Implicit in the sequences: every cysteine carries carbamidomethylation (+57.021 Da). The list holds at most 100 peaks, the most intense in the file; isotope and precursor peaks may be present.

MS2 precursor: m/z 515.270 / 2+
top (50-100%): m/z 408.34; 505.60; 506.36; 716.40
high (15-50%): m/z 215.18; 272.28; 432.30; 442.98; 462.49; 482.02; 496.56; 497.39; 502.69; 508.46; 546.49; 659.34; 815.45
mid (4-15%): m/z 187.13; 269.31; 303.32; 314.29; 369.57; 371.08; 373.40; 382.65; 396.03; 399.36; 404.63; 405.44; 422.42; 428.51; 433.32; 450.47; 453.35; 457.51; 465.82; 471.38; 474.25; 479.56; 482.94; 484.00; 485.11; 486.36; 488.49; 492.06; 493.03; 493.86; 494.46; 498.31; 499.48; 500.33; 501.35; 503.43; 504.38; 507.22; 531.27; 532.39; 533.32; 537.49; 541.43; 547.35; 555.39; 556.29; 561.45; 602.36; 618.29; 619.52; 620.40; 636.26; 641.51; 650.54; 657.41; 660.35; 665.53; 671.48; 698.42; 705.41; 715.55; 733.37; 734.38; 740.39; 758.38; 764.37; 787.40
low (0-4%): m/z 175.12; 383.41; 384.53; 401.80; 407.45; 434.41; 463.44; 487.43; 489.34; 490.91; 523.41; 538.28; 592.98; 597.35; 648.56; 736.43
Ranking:
#1 DVVGGQTTPR (confidence 99%)
Modifications: none
Elemental formula: C42H72N14O16
Monoisotopic mass: 1028.5251 Da
Bonds covered: 8 of 9
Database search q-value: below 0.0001
Precursor neutral mass: 1028.525 Da
Order not shown by the fragments: D1-V2
Matched peaks:
175.12 y1
187.13 a2
215.18 b2
272.28 y2
314.29 b3
373.40 y3
408.34 y8++
474.25 y4
602.36 y5
657.41 b7
659.34 y6
660.35 y6 iso1
698.42 y7-H2O
716.40 y7
740.39 b8-H2O
758.38 b8
815.45 y8

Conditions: Sampled organism(s): Magallana gigas. Experimental condition: material: gill mitochondria; extract: phosphoprotein-enriched mitochondrial proteins. Proteins were digested with trypsin. Low-resolution MS/MS; allow 0.5 m/z on fragment masses.